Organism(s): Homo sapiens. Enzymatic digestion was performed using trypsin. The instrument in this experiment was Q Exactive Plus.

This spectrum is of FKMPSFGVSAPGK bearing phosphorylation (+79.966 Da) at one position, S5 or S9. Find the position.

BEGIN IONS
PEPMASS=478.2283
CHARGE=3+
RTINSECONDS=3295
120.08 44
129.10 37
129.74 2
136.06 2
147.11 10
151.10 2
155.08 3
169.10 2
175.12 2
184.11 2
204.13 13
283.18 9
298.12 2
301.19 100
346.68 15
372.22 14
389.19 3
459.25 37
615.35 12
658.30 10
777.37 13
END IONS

The site is S5, and the peptide is written FKMPS[+79.9663]FGVSAPGK. Evidence: y5 at 459.25 and y7 at 615.35. Fits S5. Does not fit S9.

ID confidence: 99%
Labelled peaks: 120.08 is imm. F | 129.10 is y1-H2O | 147.11 is y1 | 151.10 is y3(2+) | 155.08 is PG internal | 204.13 is y2 | 283.18 is y3-H2O | 301.19 is y3 | 372.22 is y4 | 389.19 is b7-H3PO4(2+) | 459.25 is y5 | 615.35 is y7 | 777.37 is b7-H3PO4